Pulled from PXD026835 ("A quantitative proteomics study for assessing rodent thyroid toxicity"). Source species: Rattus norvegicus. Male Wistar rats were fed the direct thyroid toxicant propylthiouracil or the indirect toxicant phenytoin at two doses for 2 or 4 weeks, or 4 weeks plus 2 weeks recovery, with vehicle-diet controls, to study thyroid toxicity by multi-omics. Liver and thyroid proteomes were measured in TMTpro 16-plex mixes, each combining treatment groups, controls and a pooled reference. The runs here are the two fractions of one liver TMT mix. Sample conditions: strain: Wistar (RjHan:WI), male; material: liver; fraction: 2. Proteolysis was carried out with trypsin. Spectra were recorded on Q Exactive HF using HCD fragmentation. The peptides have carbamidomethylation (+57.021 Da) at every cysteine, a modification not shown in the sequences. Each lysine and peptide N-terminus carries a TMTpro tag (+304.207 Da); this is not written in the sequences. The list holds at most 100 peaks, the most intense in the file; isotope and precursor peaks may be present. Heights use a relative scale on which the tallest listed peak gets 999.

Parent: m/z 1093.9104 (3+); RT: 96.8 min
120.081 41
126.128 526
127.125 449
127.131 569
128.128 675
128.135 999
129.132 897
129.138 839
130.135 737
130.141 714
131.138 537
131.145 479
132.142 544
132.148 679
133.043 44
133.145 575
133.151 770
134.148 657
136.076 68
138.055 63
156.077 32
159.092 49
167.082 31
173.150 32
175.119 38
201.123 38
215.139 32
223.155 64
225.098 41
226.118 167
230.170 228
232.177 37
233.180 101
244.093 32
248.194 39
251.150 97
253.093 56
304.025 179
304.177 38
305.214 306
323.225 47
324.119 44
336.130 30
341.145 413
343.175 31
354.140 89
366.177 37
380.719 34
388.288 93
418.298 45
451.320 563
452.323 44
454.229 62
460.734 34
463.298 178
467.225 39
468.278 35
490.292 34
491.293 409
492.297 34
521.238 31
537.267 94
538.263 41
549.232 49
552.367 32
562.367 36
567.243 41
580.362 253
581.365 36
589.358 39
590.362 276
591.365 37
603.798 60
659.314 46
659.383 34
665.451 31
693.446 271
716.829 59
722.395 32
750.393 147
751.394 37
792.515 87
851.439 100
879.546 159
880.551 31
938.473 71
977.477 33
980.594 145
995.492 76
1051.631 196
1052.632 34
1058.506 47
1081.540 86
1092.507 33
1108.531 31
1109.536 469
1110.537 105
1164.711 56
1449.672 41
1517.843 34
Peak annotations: 126.128 is reporter ion, 127.125 is reporter ion, 127.131 is reporter ion, 128.128 is reporter ion, 128.135 is reporter ion, 129.132 is reporter ion, 129.138 is reporter ion, 130.135 is reporter ion, 130.141 is reporter ion, 131.138 is reporter ion, 131.145 is reporter ion, 132.142 is reporter ion, 132.148 is reporter ion, 133.043 is imm. C(cam), 133.145 is reporter ion, 133.151 is reporter ion, 134.148 is reporter ion, 159.092 is imm. W, 201.123 is int. TV, 215.139 is int. LT, 223.155 is int. HL-CO, 225.098 is int. DH-CO, 226.118 is int. PQ, 244.093 is int. QD, 251.150 is int. HL, 253.093 is int. DH, 305.214 is whole tag, 336.130 is int. TDH-H2O, 341.145 is int. PQD, 354.140 is int. TDH, 366.177 is int. DHL, 451.320 is y1, 452.323 is y1+i, 454.229 is int. PQDL, 463.298 is a1, 467.225 is int. TDHL, 491.293 is b1, 492.297 is b1+i, 562.367 is a2, 580.362 is y2, 581.365 is y2+i, 590.362 is b2, 591.365 is b2+i, 693.446 is y3, 722.395 is a3, 750.393 is b3, 751.394 is b3+i, 792.515 is y4, 851.439 is b4, 879.546 is y5, 880.551 is y5+i, 938.473 is b5, 977.477 is b6-H2O, 980.594 is y6, 995.492 is b6, 1051.631 is y7, 1052.632 is y7+i, 1058.506 is b16^2, 1081.540 is a7, 1109.536 is b7, 1110.537 is b7+i, 1164.711 is y8, 1449.672 is b10, 1517.843 is y11
Plausible peptides:
1) WVCTSGNPQDLTVTDHLATSVLEK (near certain, 99%)
Elemental formula: C131[13C]14H233N33[15N]4O46S | Calculated monoisotopic mass: 3278.7102 Da | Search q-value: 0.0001 | Order taken from the database: P8-D10, L11-V13, T14-H16